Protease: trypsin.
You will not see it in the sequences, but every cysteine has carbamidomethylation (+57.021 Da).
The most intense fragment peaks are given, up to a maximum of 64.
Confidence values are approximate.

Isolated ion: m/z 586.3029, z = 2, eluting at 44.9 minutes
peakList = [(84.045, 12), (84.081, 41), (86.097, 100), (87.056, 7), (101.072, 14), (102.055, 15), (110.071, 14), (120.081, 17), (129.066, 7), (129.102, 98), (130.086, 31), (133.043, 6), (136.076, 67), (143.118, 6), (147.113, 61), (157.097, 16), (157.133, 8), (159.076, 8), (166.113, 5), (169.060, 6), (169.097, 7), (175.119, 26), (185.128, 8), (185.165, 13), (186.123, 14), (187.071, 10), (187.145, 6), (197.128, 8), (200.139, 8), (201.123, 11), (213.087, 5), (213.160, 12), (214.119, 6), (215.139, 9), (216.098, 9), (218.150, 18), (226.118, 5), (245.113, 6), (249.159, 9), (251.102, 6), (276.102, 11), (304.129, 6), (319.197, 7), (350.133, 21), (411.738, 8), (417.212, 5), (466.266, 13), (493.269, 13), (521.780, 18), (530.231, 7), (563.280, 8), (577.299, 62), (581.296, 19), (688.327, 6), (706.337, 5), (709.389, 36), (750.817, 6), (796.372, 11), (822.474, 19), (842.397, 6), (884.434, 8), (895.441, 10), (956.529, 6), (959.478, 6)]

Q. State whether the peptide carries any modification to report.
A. No modifications to list.

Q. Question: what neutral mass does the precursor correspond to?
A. 1170.591 Da, i.e. (m/z − 1.00728) × 2.

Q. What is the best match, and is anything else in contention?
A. EGYIKDFTAK - 0.99

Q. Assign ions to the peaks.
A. 84.045 imm E-18 | 84.081 imm K-17 | 86.097 imm L/I | 102.055 a1 | 120.081 imm F | 129.102 y1-18 | 130.086 y1-17 | 136.076 imm Y | 147.113 y1 | 159.076 a2 | 169.060 b2-18 | 187.071 b2 | 200.139 y2-18 | 201.123 y2-17 | 218.150 y2 | 319.197 y3 | 350.133 b3 | 411.738 y7^2 | 466.266 y4 | 493.269 y8^2 | 521.780 y9^2 | 563.280 y5-18 | 577.299 p-18^2 | 581.296 y5 | 688.327 b6-18 | 706.337 b6 | 709.389 y6 | 822.474 y7

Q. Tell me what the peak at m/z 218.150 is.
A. The ion y2 accounts for m/z 218.150: the last 2 residues (AK), charge 1+.

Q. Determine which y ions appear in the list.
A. y1, y2, y3, y4, y5, y6, y7, y8 and y9.